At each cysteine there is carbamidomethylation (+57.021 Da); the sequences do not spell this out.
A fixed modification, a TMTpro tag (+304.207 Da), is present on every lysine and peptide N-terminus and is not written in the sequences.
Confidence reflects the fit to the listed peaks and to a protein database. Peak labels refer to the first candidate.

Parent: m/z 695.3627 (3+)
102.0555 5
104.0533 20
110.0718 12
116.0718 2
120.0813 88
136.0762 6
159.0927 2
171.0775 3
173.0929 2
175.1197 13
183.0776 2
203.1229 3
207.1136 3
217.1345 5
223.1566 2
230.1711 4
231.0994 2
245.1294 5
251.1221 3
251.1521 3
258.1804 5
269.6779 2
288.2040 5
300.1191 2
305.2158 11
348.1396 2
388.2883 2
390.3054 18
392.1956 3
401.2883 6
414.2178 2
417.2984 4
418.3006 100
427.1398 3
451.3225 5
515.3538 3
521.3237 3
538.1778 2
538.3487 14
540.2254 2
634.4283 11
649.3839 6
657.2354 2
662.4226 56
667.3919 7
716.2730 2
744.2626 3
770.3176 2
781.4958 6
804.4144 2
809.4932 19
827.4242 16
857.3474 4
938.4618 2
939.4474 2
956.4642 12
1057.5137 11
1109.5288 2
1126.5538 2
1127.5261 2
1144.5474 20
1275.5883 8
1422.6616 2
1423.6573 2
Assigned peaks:
m/z 175.12: y(1) +R
m/z 288.20: y(2) +I
m/z 401.29: y(3) +L
m/z 538.35: y(4) +H
m/z 269.68: y(4) 2+
m/z 667.39: y(5) +E
m/z 827.42: y(6) +C
m/z 414.22: y(6) 2+
m/z 956.46: y(7) +E
m/z 1057.51: y(8) +T
m/z 1144.55: y(9) +S
m/z 1275.59: y(10) +M
m/z 1422.66: y(11) +F
m/z 418.30: b(1) +I
m/z 515.35: b(2) +P
m/z 662.42: b(3) +F
m/z 809.49: b(4) +F
m/z 521.32: y(4)-NH3
m/z 649.38: y(5)-H2O
m/z 938.46: y(7)-H2O
m/z 939.45: y(7)-NH3
m/z 1127.53: y(9)-NH3
m/z 390.31: a(1)
m/z 634.43: a(3)
m/z 781.50: a(4)
m/z 217.13: internal PF-CO
m/z 223.16: internal HL-CO
m/z 231.10: internal TE
m/z 245.13: internal PF
m/z 251.15: internal HL
m/z 392.20: internal PFF
m/z 427.14: internal CEH
m/z 540.23: internal CEHL
m/z 102.06: imm. E
m/z 104.05: imm. M
m/z 110.07: imm. H
m/z 120.08: imm. F
m/z 305.22: tag ion
m/z 1423.66: y(11) M+1
Interpretation: IPFFMSTECEHLIR
Est. probability: 99%
Mods: only the fixed ones
Precursor error: +5.1 ppm
Explained intensity: 88%
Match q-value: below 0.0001
Protein match: Serine/threonine-protein kinase SIK3 (Sik3, Q6P4S6)
Species: Mus musculus

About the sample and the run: Taxon: Mus musculus. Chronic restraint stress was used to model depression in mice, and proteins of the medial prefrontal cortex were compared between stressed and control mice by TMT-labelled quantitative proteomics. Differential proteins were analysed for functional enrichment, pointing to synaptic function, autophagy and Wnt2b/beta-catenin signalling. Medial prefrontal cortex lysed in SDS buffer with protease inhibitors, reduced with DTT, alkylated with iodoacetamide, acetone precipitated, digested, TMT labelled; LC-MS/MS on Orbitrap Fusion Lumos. Experimental condition: material: medial prefrontal cortex. Protease used: trypsin. Acquired on Orbitrap Fusion Lumos.